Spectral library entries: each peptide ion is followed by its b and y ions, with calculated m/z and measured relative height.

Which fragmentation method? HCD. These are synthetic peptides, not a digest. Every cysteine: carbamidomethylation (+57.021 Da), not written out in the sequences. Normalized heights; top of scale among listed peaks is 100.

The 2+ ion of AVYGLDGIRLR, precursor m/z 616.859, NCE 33
307.71|100 (y5^2+)
531.81|66 (y9^2+)
614.41|40 (y5)
175.12|29 (y1)
171.11|20 (b2)
581.34|14 (y10^2+)
899.54|12 (y8)
1062.61|11 (y9)
729.44|10 (y6)
391.20|10 (b4)
334.18|8 (b3)
619.31|8 (b6)
450.27|8 (y8^2+)
945.52|8 (b9)
1058.60|7 (b10)
288.20|6 (y2)
365.22|5 (y6^2+)
421.76|4 (y7^2+)
444.30|3 (y3)
504.28|3 (b5)
842.52|2 (y7)
557.39|2 (y4)

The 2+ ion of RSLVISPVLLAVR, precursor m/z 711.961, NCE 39
175.12|100 (y1)
852.53|59 (b8)
965.61|47 (b9)
854.55|43 (y8)
967.63|41 (y9)
1266.81|34 (y12)
767.51|29 (y7)
1066.70|22 (y10)
656.41|22 (b6)
1179.78|22 (y11)
1149.74|17 (b11)
483.31|15 (b9^2+)
426.77|13 (b8^2+)
377.23|12 (b7^2+)
1248.80|11 (b12)
1078.70|11 (b10)
569.38|9 (b5)
274.19|9 (y2)
456.29|8 (b4)
345.22|8 (y3)
244.14|7 (b2)
357.22|6 (b3)
328.71|6 (b6^2+)
539.85|5 (b10^2+)
571.39|5 (y5)
458.31|4 (y4)
670.46|3 (y6)
384.26|3 (y7^2+)
575.37|2 (b11^2+)

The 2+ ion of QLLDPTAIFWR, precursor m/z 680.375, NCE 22
890.49|100 (y7)
1118.60|46 (y9)
445.75|44 (y7^2+)
1005.52|44 (y8)
242.15|31 (b2)
508.27|25 (y3)
470.26|20 (b4)
355.23|18 (b3)
621.35|13 (y4)
503.26|12 (y8^2+)
692.39|10 (y5)
361.20|7 (y2)
793.44|4 (y6)
852.48|4 (b8)
175.12|3 (y1)
559.80|3 (y9^2+)
1231.68|2 (y10)
739.40|2 (b7)
999.55|1 (b9)
616.35|1 (y10^2+)
668.36|1 (b6)
1185.63|1 (b10)
567.31|1 (b5)

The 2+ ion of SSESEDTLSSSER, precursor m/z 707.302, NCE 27
565.26|100 (y5)
894.42|97 (y8)
1110.49|85 (y10)
779.39|52 (y7)
678.34|46 (y6)
478.23|41 (y4)
1023.46|36 (y9)
175.07|23 (b2)
304.11|23 (b3)
1239.53|18 (y11)
391.15|16 (b4)
391.19|13 (y3)
635.22|11 (b6)
520.19|8 (b5)
175.12|8 (y1)

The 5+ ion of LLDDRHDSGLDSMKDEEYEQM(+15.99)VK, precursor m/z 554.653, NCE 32
521.28|100 (y4)
619.29|91 (b11^2+)
650.32|84 (y5)
662.81|83 (b12^2+)
505.24|79 (b9^2+)
652.96|47 (b17^3+)
147.11|46 (y1)
393.22|43 (y3)
561.78|39 (b10^2+)
609.94|34 (b16^3+)
728.33|31 (b13^2+)
227.18|27 (b2)
433.21|25 (b7^2+)
978.93|24 (b17^2+)
813.38|22 (y6)
566.93|20 (b15^3+)
246.18|20 (y2)
476.73|18 (b8^2+)
849.89|18 (b15^2+)
792.38|15 (b14^2+)
407.19|13 (y6^2+)
865.42|12 (b7)
914.41|12 (b16^2+)
750.39|10 (b6)
707.31|9 (b18^3+)
1237.58|8 (b11)
1009.47|7 (b9)
723.32|7 (y11^2+)
657.80|5 (y10^2+)
528.59|5 (b14^3+)
375.70|5 (b6^2+)
342.20|4 (b3)
1455.65|4 (b13)
325.66|4 (y5^2+)